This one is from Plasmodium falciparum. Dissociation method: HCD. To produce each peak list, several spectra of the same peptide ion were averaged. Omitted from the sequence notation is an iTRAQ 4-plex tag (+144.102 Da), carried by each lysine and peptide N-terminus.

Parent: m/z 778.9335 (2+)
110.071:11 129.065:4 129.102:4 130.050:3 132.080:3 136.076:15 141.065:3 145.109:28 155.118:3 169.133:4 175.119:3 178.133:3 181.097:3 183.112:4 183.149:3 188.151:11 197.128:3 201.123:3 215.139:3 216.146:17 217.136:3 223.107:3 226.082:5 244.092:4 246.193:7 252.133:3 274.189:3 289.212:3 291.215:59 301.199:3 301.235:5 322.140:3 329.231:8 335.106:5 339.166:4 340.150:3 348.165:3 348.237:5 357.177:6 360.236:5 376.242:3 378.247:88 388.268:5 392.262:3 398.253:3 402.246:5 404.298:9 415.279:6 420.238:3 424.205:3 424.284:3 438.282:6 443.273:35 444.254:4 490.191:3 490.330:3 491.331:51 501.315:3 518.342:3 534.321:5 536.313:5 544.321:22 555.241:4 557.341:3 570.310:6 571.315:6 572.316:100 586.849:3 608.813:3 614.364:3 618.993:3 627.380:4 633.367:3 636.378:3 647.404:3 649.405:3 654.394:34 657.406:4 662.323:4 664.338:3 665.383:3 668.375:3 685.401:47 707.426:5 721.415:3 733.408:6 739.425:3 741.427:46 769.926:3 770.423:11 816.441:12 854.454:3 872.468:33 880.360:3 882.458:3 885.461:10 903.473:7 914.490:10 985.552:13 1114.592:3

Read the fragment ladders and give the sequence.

The precursor at m/z 778.9335 with charge 2+ has a neutral mass of 1555.852 Da.

y ions, from the C-terminus, starting at water plus a proton (19.018):
y1 291.215: +272.197 = K(+144.10)
y2 378.247: +87.032 = S
y3 491.331: +113.084 = L/I
y4 654.394: +163.063 = Y
y5 741.427: +87.033 = S
y6 872.468: +131.041 = M
y7 985.552: +113.084 = L/I
y8 1114.592: +129.040 = E
Taking the last y ion from MH+ leaves 442.27 = residues not identified by this step

b ions, from the N-terminus, starting at a proton (1.007):
b1 216.146: +215.139 = A with the terminal +144.10
b2 329.231: +113.085 = L/I
b3 443.273: +114.042 = N
b4 572.316: +129.043 = E
b5 685.401: +113.085 = L/I
b6 816.441: +131.040 = M
b7 903.473: +87.032 = S

The matched peptide reads AINELMSYLSK and has a calculated mass of 1555.852 Da. The masses do not tell L from I, so that choice is not read from the ladders.

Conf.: secure
Peak assignments: y1 at 291.215, y2 at 378.247, y3 at 491.331, y4 at 654.394, y5 at 741.427, y6 at 872.468, y7 at 985.552, y8 at 1114.592, b1 at 216.146, b2 at 329.231, b3 at 443.273, b4 at 572.316, b5 at 685.401, b6 at 816.441, b7 at 903.473, y1-NH3 at 274.189, y2-H2O at 360.236, y4-H2O at 636.378, y6-H2O at 854.454, b5-NH3 at 668.375, b7-H2O at 885.461, a1 at 188.151, a2 at 301.235, a3 at 415.279, a4 at 544.321, a5 at 657.406, precursor-H2O^2+ at 769.926, precursor-NH3^2+ at 770.423, int(LS-H2O) at 183.112, int(LS) at 201.123, int(NE-H2O) at 226.082, int(NE) at 244.092, int(INE-H2O) at 339.166, int(INE) at 357.177, imm Y at 136.076, whole tag at 145.109